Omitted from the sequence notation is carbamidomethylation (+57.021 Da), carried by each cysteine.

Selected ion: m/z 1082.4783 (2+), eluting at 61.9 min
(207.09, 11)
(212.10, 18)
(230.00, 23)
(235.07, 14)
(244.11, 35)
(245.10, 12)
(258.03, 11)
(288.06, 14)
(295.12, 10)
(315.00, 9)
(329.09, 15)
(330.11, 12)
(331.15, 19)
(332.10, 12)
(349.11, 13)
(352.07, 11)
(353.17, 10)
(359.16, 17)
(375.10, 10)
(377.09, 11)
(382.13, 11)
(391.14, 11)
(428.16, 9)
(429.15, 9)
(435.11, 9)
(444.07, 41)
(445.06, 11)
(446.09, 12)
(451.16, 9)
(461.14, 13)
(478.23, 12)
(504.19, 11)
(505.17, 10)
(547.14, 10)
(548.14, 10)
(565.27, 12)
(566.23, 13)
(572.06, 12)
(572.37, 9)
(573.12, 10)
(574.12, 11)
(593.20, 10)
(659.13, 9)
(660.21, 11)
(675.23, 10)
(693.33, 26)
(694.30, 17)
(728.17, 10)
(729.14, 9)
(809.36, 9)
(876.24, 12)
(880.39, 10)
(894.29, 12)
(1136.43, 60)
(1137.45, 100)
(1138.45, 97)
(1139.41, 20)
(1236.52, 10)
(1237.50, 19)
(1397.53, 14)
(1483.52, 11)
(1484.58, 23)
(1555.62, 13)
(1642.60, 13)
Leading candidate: AASFFSASCVPCADQSSFPK
Certainty: very likely
Runners-up: nothing close
Modified residues: only the fixed ones
Elemental formula: C94H138N24O31S2
Calculated monoisotopic mass: 2162.9401 Da
Precursor mass error: +0.9 ppm
Explained intensity: 24%
Bond coverage: 8 of 19
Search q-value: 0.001
Observed mass: 2162.942 Da
Cleavage: one end was not made by the enzyme
Stretches of unproven order: A1-S3, F5-V10, P11-D14, P19-K20
Fragment ions:
(207.09, 11) ?
(212.10, 18) b3-H2O
(230.00, 23) b3
(235.07, 14) ?
(244.11, 35) y2
(245.10, 12) ?
(258.03, 11) ?
(288.06, 14) ?
(295.12, 10) ?
(315.00, 9) ?
(329.09, 15) ?
(330.11, 12) ?
(331.15, 19) ?
(332.10, 12) ?
(349.11, 13) a4
(352.07, 11) ?
(353.17, 10) ?
(359.16, 17) b4-H2O
(375.10, 10) ?
(377.09, 11) b4
(382.13, 11) ?
(391.14, 11) y3
(428.16, 9) ?
(429.15, 9) ?
(435.11, 9) ?
(444.07, 41) ?
(445.06, 11) ?
(446.09, 12) ?
(451.16, 9) ?
(461.14, 13) ?
(478.23, 12) y4
(504.19, 11) ?
(505.17, 10) ?
(547.14, 10) ?
(548.14, 10) ?
(565.27, 12) y5
(566.23, 13) ?
(572.06, 12) ?
(572.37, 9) ?
(573.12, 10) ?
(574.12, 11) ?
(593.20, 10) b6-H2O
(659.13, 9) ?
(660.21, 11) ?
(675.23, 10) ?
(693.33, 26) y6
(694.30, 17) ?
(728.17, 10) ?
(729.14, 9) ?
(809.36, 9) ?
(876.24, 12) ?
(880.39, 10) ?
(894.29, 12) y16^2+
(1136.43, 60) y10
(1137.45, 100) ?
(1138.45, 97) ?
(1139.41, 20) ?
(1236.52, 10) ?
(1237.50, 19) ?
(1397.53, 14) ?
(1483.52, 11) ?
(1484.58, 23) ?
(1555.62, 13) ?
(1642.60, 13) ?

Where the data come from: Protease: trypsin. Fragmentation used: HCD. MS2 resolution: low (0.5 m/z tolerance).